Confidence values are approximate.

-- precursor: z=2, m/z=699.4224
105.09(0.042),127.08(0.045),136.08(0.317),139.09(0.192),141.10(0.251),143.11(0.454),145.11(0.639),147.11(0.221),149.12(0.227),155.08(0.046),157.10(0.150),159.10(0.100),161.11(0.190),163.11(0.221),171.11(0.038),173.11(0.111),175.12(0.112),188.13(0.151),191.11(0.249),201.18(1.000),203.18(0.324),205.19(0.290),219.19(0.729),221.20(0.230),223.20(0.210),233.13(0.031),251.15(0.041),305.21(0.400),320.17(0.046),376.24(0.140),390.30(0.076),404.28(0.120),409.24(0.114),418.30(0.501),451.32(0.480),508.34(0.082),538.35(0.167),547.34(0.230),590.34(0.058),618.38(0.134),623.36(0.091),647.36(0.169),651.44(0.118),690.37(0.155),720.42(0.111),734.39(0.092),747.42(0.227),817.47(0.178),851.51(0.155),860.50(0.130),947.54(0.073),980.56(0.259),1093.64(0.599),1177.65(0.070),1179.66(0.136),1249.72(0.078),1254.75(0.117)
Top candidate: [+304.2054]-IEAELSK[+304.2054]
Estimated confidence: 90%
Alternative assignments: none
Molecular formula: C48[13C]14H108N14[15N]2O19; Error: -6.0 ppm; Matched intensity: 25%; Cleavages seen: 6 of 6; Measured neutral mass: 1396.830 Da; Order not fixed by the main ion series: none
Identified fragments:
451.32	y1+ +K[+304.2054]
538.35	y2+ +S
651.44	y3+ +L
851.51	y5+ +AE
980.56	y6+ +E
418.30	b1+ +[+304.2054]-I
547.34	b2+ +E
618.38	b3+ +A
747.42	b4+ +E
860.50	b5+ +L
947.54	b6+ +S
390.30	a1+
305.21	cleaved tag

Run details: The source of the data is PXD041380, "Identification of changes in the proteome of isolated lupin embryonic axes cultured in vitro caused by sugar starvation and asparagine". Species in the dataset: Lupinus albus and Lupinus mutabilis. The sample was digested using trypsin. The instrument in this experiment was Q Exactive.